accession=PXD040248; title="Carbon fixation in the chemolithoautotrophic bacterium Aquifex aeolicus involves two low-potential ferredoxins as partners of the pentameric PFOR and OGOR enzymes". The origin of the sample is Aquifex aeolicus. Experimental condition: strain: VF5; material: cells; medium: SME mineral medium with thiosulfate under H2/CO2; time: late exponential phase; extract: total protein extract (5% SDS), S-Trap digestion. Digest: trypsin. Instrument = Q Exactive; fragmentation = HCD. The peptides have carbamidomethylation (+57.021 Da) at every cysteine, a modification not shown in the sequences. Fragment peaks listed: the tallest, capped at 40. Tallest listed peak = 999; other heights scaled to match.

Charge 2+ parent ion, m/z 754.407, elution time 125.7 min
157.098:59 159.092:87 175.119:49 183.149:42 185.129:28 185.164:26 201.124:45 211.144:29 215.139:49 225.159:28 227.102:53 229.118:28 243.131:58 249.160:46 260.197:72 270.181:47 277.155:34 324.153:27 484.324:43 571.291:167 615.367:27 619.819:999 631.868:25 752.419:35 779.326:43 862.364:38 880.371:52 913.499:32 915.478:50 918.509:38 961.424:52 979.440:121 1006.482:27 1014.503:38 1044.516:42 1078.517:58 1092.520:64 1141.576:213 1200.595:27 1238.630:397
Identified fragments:
* 260.20 = y2 +LK
* 752.42 = y6
* 915.48 = y7 +Y
* 1044.52 = y8 +E
* 1141.58 = y9 +P
* 571.29 = y9^2
* 1238.63 = y10 +P
* 619.82 = y10^2
* 157.10 = b2 +GV
* 270.18 = b3 +I
* 183.15 = int IP-CO
* 201.12 = int TV
* 211.14 = int IP
* 227.10 = int PE
* 324.15 = int PPE
* 779.33 = int PPEYYE
Hits:
1) GVIPPEYYETVLK | 0.99
Share of listed intensity explained: 68%
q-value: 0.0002
Protein: DUF86 domain-containing protein (aq_1668, O67584)
Protein positions: 225-237
Species: Aquifex aeolicus
Measured neutral mass: 1506.799 Da
Order not shown by the fragments: G1-V2, Y8-V11, L12-K13